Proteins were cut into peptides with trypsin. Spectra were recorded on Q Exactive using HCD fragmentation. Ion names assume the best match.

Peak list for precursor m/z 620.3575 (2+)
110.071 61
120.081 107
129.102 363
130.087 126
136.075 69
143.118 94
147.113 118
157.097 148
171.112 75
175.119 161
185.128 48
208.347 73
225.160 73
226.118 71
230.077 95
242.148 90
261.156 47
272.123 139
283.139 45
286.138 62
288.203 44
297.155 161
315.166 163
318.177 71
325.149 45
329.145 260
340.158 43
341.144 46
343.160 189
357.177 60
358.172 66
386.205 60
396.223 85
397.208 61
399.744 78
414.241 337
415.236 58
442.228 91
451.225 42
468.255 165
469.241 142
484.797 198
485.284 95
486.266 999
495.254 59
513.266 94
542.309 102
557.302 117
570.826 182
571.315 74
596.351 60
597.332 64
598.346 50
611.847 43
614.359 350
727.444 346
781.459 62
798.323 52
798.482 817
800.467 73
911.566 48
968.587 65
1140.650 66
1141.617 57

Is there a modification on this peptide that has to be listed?
None.

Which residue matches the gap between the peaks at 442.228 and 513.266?
Gap 71.038: alanine (A), residue mass 71.037.

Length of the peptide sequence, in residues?
It has 13 residues.

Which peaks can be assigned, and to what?
147.113 is y1, 261.156 is y2, 318.177 is y3, 486.266 is y5, 614.359 is y6, 727.444 is y7, 798.482 is y8, 399.744 is y8++, 911.566 is y9, 968.587 is y10, 484.797 is y10++, 542.309 is y11++, 570.826 is y12++, 157.097 is b2, 272.123 is b3, 329.145 is b4, 442.228 is b5, 513.266 is b6, 130.087 is y1-NH3, 469.241 is y5-NH3, 597.332 is y6-NH3, 781.459 is y8-NH3, 495.254 is b6-H2O, 129.102 is a2, 611.847 is precursor-NH3++, 143.118 is int(GI-CO), 171.112 is int(GI), 185.128 is int(IA), 226.118 is int(PAG), 230.077 is int(GDG), 242.148 is int(GIA), 286.138 is int(DGI), 343.160 is int(GDGI), 357.177 is int(DGIA)

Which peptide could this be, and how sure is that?
  VGDGIAIKPAGNK, secure, 99%

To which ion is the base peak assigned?
The annotation at m/z 486.266 is y5, which stands for the last 5 residues (PAGNK), charge 1+.

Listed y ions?
y1, y2, y3, y5, y6, y7, y8, y9, y10, y11 and y12.

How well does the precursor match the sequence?
A theoretical m/z of 620.3564 puts the error at +1.7 ppm.

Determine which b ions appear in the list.
b2, b3, b4, b5 and b6.